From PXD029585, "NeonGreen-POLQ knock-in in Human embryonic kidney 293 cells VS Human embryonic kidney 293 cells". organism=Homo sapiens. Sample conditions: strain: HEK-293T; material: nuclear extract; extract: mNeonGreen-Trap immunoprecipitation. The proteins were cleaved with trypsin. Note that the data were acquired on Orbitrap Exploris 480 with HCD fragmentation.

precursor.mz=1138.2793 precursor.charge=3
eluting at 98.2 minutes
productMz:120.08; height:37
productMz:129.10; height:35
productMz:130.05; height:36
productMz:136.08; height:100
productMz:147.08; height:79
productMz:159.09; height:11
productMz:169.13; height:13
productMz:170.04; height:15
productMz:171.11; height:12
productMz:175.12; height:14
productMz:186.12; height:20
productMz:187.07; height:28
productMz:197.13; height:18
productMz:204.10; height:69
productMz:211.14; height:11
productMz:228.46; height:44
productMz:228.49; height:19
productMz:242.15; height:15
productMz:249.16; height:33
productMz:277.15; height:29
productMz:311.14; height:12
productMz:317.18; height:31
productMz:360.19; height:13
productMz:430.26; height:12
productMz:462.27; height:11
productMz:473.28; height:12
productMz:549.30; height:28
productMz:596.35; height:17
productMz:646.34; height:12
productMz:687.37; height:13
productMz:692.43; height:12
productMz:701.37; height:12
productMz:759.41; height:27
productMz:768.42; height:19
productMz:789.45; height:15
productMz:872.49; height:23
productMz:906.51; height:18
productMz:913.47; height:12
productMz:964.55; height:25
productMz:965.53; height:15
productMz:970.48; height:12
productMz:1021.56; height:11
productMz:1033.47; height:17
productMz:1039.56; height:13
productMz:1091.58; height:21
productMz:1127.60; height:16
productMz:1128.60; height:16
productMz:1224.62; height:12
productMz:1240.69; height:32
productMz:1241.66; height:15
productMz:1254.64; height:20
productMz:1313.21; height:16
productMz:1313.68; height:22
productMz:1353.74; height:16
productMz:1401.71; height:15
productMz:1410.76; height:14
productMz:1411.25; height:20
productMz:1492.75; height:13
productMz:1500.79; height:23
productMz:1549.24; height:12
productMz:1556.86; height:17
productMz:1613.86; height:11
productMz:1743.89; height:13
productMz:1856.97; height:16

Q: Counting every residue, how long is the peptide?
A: 31 residues long.

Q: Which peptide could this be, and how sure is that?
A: LYGKSPLFGQYFVLENPGTIKVGDPVYLLGQ - 0.99

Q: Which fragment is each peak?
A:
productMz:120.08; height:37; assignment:immonium F
productMz:129.10; height:35; assignment:?
productMz:130.05; height:36; assignment:y(1)-17
productMz:136.08; height:100; assignment:immonium Y
productMz:147.08; height:79; assignment:y(1)
productMz:159.09; height:11; assignment:?
productMz:169.13; height:13; assignment:internal PV-28
productMz:170.04; height:15; assignment:?
productMz:171.11; height:12; assignment:internal LG
productMz:175.12; height:14; assignment:?
productMz:186.12; height:20; assignment:internal GK
productMz:187.07; height:28; assignment:y(2)-17
productMz:197.13; height:18; assignment:internal PV
productMz:204.10; height:69; assignment:y(2)
productMz:211.14; height:11; assignment:internal PL
productMz:228.46; height:44; assignment:?
productMz:228.49; height:19; assignment:?
productMz:242.15; height:15; assignment:?
productMz:249.16; height:33; assignment:a(2)
productMz:277.15; height:29; assignment:b(2)
productMz:311.14; height:12; assignment:internal YF
productMz:317.18; height:31; assignment:y(3)
productMz:360.19; height:13; assignment:internal PVY
productMz:430.26; height:12; assignment:y(4)
productMz:462.27; height:11; assignment:b(4)
productMz:473.28; height:12; assignment:internal PVYL
productMz:549.30; height:28; assignment:b(5)
productMz:596.35; height:17; assignment:?
productMz:646.34; height:12; assignment:?
productMz:687.37; height:13; assignment:?
productMz:692.43; height:12; assignment:?
productMz:701.37; height:12; assignment:b(12)^2
productMz:759.41; height:27; assignment:?
productMz:768.42; height:19; assignment:?
productMz:789.45; height:15; assignment:y(7)
productMz:872.49; height:23; assignment:?
productMz:906.51; height:18; assignment:b(8)
productMz:913.47; height:12; assignment:?
productMz:964.55; height:25; assignment:?
productMz:965.53; height:15; assignment:?
productMz:970.48; height:12; assignment:?
productMz:1021.56; height:11; assignment:?
productMz:1033.47; height:17; assignment:?
productMz:1039.56; height:13; assignment:?
productMz:1091.58; height:21; assignment:b(10)
productMz:1127.60; height:16; assignment:?
productMz:1128.60; height:16; assignment:?
productMz:1224.62; height:12; assignment:?
productMz:1240.69; height:32; assignment:?
productMz:1241.66; height:15; assignment:?
productMz:1254.64; height:20; assignment:b(11)
productMz:1313.21; height:16; assignment:?
productMz:1313.68; height:22; assignment:?
productMz:1353.74; height:16; assignment:?
productMz:1401.71; height:15; assignment:b(12)
productMz:1410.76; height:14; assignment:b(26)^2
productMz:1411.25; height:20; assignment:?
productMz:1492.75; height:13; assignment:?
productMz:1500.79; height:23; assignment:b(13)
productMz:1549.24; height:12; assignment:?
productMz:1556.86; height:17; assignment:y(15)
productMz:1613.86; height:11; assignment:b(14)
productMz:1743.89; height:13; assignment:?
productMz:1856.97; height:16; assignment:b(16)